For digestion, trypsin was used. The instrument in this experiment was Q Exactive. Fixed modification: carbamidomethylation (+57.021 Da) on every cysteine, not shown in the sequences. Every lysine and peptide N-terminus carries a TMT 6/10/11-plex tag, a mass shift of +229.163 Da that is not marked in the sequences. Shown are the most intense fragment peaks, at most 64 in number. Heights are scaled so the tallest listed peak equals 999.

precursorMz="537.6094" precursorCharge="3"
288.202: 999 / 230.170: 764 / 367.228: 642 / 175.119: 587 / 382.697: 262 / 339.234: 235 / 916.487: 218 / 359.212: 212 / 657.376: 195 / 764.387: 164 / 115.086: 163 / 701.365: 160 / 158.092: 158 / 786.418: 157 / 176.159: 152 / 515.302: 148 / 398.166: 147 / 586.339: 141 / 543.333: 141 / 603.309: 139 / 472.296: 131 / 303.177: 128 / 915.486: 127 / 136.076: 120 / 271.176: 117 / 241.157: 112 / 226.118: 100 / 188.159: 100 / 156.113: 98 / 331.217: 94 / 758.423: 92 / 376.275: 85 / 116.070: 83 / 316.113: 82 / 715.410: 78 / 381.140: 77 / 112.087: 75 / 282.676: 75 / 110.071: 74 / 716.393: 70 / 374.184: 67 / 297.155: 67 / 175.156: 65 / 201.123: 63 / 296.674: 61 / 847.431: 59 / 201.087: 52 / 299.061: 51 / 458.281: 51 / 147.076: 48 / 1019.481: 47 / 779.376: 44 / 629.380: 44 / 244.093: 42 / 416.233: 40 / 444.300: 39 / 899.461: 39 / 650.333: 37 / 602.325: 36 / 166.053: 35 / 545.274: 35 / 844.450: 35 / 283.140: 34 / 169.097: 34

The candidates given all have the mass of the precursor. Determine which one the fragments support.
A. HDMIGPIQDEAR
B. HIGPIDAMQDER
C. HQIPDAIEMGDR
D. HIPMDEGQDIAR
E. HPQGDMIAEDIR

The answer is E. Count the b and y ions that match: 2 for A, 2 for B, 2 for C, 3 for D and 10 for E.

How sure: 99%
Annotated peaks:
- imm. H, 110.071
- imm. R-NH3, 112.087
- y1-NH3, 158.092
- y1, 175.119
- int. AE, 201.087
- int. PQ, 226.118
- cleaved tag, 230.170
- y2-NH3, 271.176
- int. PQG, 283.140
- y2, 288.202
- b3 2+, 296.674
- int. AED, 316.113
- a1, 339.234
- b1, 367.228
- b5-NH3 2+, 374.184
- b5 2+, 382.697
- int. PQGD, 398.166
- y5, 603.309
- y6, 716.393
- b5, 764.387
- y7, 847.431
- y9, 1019.481